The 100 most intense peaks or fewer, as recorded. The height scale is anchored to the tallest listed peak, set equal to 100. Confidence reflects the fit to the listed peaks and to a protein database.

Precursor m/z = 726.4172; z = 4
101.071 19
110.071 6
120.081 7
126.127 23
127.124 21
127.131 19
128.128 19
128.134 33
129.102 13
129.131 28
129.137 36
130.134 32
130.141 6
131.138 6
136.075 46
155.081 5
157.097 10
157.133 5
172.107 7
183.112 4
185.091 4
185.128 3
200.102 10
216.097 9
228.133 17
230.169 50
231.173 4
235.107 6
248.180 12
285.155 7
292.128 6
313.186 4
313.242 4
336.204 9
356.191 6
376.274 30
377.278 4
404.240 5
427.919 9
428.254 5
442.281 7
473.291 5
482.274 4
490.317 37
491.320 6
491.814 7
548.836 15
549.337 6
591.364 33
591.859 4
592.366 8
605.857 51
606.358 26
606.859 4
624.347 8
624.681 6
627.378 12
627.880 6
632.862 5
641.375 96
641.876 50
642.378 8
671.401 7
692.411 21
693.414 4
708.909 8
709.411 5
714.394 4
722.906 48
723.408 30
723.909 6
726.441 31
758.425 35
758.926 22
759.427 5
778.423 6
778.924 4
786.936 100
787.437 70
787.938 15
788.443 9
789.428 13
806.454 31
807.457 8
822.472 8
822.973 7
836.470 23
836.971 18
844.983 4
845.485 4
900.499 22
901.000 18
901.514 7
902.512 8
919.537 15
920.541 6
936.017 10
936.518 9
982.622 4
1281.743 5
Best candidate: [TMT6plex]-GRLDVLVNNAYAGVQAILNTTNK[TMT6plex] 99%
Formula: C122[13C]8H218N34[15N]2O38
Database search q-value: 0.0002
Source protein: Dehydrogenase/reductase SDR family member 1 (Dhrs1, Q99L04)
Measured neutral mass: 2901.640 Da
Labelled peaks:
- b13^2, 786.94
- b10^2, 641.38
- b13^2 iso1, 787.44
- b9^2, 605.86
- tag ion, 230.17
- b10^2 iso1, 641.88
- b11^2, 722.91
- imm. Y, 136.08
- y2, 490.32
- tag reporter, 129.14
- b12^2, 758.43
- tag reporter, 128.13
- y3, 591.36
- tag reporter, 130.13
- y5, 806.45
- y1, 376.27
- b11^2 iso1, 723.41
- tag reporter, 129.13
- b9^2 iso1, 606.36
- tag reporter, 126.13
- b14^2, 836.47
- b12^2 iso1, 758.93
- b15^2, 900.50
- tag reporter, 127.12
- y4, 692.41
- imm. Q, 101.07
- tag reporter, 127.13
- tag reporter, 128.13
- b14^2 iso1, 836.97
- b15^2 iso1, 901.00
- int. VQ, 228.13
- y6, 919.54
- b8^2, 548.84
- b13^2 iso2, 787.94
- int. GV-28, 129.10
- y5-17, 789.43
- b16^2, 936.02
- int. GV, 157.10
- int. QA, 200.10
- b4^2, 336.20
- b16^2 iso1, 936.52
- int. NT, 216.10
- b13^2 iso3, 788.44
- y5 iso1, 807.46
- y3 iso1, 592.37
- b10^2 iso2, 642.38
- y6-17, 902.51
- b6^2, 442.28
- b4, 671.40
- int. GVQ, 285.16
- b7^2, 491.81
- int. QA-28, 172.11
- tag reporter, 130.14
- int. AGVQ, 356.19
- b13-17^2, 778.42
- int. YAG, 292.13
- b8^2 iso1, 549.34
- int. AY, 235.11
- b11^2 iso2, 723.91
- tag reporter, 131.14
- y6 iso1, 920.54
- y2 iso1, 491.32
- b10-17^2, 632.86
- y2-17, 473.29
- int. AI-28, 157.13
- b10, 1281.74
- b12^2 iso2, 759.43
- y1 iso1, 377.28
- b13-17^2 iso1, 778.92
- y4 iso1, 693.41
- b7, 982.62
- b11-17^2, 714.39
- int. QAI, 313.19
- tag ion iso1, 231.17
- b9^2 iso2, 606.86
- int. AI, 185.13

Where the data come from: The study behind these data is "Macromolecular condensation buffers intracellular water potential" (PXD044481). Species sampled: Mus musculus. The sample: material: primary lung fibroblasts; tmt channels: control, hypoosmotic, hyperosmotic, low temperature, high temperature (duplicates) mixed in one run. Digestion was done with trypsin. Acquisition details: instrument Q Exactive, fragmentation HCD.